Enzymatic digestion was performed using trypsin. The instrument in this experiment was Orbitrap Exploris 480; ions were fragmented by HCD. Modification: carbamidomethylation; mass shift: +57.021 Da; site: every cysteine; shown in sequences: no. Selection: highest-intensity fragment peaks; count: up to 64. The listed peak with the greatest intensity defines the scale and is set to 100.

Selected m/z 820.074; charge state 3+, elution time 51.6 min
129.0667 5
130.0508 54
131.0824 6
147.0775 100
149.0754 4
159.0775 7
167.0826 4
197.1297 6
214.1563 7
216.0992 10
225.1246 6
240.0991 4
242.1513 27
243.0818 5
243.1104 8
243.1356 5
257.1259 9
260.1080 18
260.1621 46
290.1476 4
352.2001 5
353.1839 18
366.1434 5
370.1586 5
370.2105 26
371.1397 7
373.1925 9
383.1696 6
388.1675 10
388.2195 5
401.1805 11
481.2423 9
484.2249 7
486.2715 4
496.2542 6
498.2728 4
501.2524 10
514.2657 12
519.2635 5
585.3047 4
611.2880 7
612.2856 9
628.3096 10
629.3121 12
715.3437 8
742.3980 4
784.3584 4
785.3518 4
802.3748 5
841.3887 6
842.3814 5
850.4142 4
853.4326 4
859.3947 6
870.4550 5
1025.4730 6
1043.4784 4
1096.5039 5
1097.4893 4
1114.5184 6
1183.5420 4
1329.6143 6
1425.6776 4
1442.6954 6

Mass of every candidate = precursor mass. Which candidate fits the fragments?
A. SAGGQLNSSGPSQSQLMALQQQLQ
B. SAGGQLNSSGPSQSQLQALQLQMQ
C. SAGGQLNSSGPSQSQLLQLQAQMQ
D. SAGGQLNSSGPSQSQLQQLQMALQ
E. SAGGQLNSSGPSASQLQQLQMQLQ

Candidate E. Matches (b and y ions) = 12 for A, 11 for B, 10 for C, 11 for D and 16 for E.

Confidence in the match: very high
Peak annotations: 129.0667 = y1-18 | 130.0508 = y1-17 | 131.0824 = a2 | 147.0775 = y1 | 159.0775 = b2 | 216.0992 = b3 | 242.1513 = y2-18 | 243.1104 = int(GGQ) | 243.1356 = y2-17 | 257.1259 = int(QQ) | 260.1080 = int(QM) | 260.1621 = y2 | 370.2105 = y3-18 | 373.1925 = int(LQM) | 383.1696 = b5-18 | 388.1675 = int(QMQ) | 388.2195 = y3 | 401.1805 = b5 | 486.2715 = a6 | 496.2542 = b6-18 | 498.2728 = int(QLQQ) | 501.2524 = y4-18 | 514.2657 = b6 | 519.2635 = y4 | 611.2880 = b7-17 | 628.3096 = b7 | 715.3437 = b8 | 784.3584 = b9-18 | 785.3518 = b9-17 | 802.3748 = b9 | 841.3887 = b10-18 | 859.3947 = b10 | 1025.4730 = b12-18 | 1043.4784 = b12 | 1096.5039 = b13-18 | 1097.4893 = b13-17 | 1114.5184 = b13 | 1183.5420 = b14-18 | 1329.6143 = b15 | 1425.6776 = b16-17 | 1442.6954 = b16